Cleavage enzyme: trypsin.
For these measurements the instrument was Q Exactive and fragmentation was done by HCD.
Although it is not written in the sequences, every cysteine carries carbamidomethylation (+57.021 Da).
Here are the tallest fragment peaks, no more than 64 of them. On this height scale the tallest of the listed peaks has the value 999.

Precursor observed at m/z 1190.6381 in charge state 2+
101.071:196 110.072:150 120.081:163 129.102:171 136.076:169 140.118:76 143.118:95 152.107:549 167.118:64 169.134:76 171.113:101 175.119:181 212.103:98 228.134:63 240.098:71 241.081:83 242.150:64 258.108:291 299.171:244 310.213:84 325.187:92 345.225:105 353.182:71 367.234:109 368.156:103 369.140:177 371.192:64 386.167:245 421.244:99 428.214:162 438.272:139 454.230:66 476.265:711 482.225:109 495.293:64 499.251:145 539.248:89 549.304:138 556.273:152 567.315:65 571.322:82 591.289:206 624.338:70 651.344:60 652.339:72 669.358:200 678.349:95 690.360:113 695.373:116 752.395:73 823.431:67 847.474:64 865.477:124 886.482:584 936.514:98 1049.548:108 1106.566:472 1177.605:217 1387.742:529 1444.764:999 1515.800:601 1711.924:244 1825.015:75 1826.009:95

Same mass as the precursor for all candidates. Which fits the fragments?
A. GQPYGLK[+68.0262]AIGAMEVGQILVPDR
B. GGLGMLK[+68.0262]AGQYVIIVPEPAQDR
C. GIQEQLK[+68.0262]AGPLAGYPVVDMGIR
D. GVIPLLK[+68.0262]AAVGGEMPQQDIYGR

GIQEQLK[+68.0262]AGPLAGYPVVDMGIR, choice C.

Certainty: 99%
Explained peaks:
y1 +R: 175.119
y3 +GI: 345.225
y4 +M: 476.265
y5 +D: 591.289
y6 +V: 690.360
y8 +PV: 886.482
y9 +Y: 1049.548
y10 +G: 1106.566
y11 +A: 1177.605
y13 +PL: 1387.742
y14 +G: 1444.764
y15 +A: 1515.800
y16 +K[+68.0262]: 1711.924
y17 +L: 1825.015
b2 +GI: 171.113
b3 +Q: 299.171
b4 +E: 428.214
b5 +Q: 556.273
b6 +L: 669.358
b7 +K[+68.0262]: 865.477
b8 +A: 936.514
b5-NH3: 539.248
b6-H2O: 651.344
b7-H2O: 847.474
a2: 143.118
internal QE-H2O: 240.098
internal IQ: 242.150
internal QE: 258.108
internal LK[+68.0262]: 310.213
internal K[+68.0262]AG: 325.187
internal IQE-H2O: 353.182
internal QEQ-H2O: 368.156
internal IQE: 371.192
internal QEQ: 386.167
internal QLK[+68.0262]: 438.272
internal IQEQ: 499.251
internal EQLK[+68.0262]: 567.315
immonium Q: 101.071
immonium Y: 136.076
y17+i: 1826.009